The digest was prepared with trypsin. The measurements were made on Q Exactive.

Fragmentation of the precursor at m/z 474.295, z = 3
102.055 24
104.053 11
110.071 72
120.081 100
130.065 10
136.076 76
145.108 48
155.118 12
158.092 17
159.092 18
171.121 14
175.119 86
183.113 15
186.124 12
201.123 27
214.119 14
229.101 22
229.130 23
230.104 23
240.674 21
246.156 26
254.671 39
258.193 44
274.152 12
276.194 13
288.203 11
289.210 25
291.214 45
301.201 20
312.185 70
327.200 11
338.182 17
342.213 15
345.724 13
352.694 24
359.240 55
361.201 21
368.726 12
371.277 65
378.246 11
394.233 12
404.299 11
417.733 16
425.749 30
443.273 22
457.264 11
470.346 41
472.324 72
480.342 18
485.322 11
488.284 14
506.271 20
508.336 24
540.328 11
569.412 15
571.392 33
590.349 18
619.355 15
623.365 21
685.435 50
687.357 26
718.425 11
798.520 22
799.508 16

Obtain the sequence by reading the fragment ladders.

The neutral mass of the precursor (m/z 474.295, 3+) is 1419.863 Da.

Here is the y series, read from the C-terminus and starting from water plus a proton (19.018):
y1 175.119: +156.101 = R
y2 246.156: +71.037 = A
y3 359.240: +113.084 = L/I
y4 472.324: +113.084 = L/I
y5 571.392: +99.068 = V
y6 685.435: +114.043 = N
y7 798.520: +113.085 = L/I
Remainder from the last y ion to MH+: 622.35 = an unread stretch

Reading from the N-terminal end, the b series starts at a proton (1.007):
b1 258.193: +257.186 = L/I with the terminal +144.10
b2 371.277: +113.084 = L/I
b3 508.336: +137.059 = H
b4 623.365: +115.029 = maybe D

Together the steps give (+144.10)-LLH{115.029}LNVLLAR, with each open stretch written as its mass. Each L may be isoleucine.

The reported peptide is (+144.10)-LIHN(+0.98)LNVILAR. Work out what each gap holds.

115.029 Da is N(+0.98), whose residues add up to 115.027.
The whole peptide comes to 1419.868 Da, against 1419.863 measured.

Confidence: almost certain, 99%
Assignments: 175.119: y1, 246.156: y2, 359.240: y3, 472.324: y4, 571.392: y5, 685.435: y6, 798.520: y7, 258.193: b1, 371.277: b2, 508.336: b3, 254.671: b3++, 623.365: b4, 312.185: b4++, 368.726: b5++, 425.749: b6++, 158.092: y1-NH3, 229.130: y2-NH3, 342.213: y3-NH3, 480.342: a3, 186.124: internal-NV-CO, 214.119: internal-NV, 327.200: internal-LNV, 110.071: imm(H), 145.108: whole tag